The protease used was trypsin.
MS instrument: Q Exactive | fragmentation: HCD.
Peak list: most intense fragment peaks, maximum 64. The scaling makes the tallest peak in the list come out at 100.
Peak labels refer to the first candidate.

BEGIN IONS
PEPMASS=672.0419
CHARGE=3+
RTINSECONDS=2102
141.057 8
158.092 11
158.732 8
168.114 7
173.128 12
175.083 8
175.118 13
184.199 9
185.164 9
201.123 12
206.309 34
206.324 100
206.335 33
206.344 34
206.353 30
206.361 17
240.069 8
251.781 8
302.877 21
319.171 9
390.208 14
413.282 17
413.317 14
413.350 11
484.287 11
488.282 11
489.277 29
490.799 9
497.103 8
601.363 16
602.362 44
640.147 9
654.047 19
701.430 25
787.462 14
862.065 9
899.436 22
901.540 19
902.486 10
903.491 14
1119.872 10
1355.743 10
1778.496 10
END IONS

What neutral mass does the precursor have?
It is 2013.104 Da, since (m/z − 1.00728) × 3 gives that value.

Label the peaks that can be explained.
y1 175.118
y3 319.171
y4 390.208
y5 489.277
y6 602.362
y7 701.430
y9 901.540
b4 484.287
b8 899.436
y1-NH3 158.092

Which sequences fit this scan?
{"VRLDPTGC(+57.02)LTSLVLVASGR": 0.99}

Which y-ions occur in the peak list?
y1, y3, y4, y5, y6, y7 and y9.

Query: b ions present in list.
b4 and b8.

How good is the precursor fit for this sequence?
The m/z should be 672.0420 in theory, so the error is -0.1 ppm.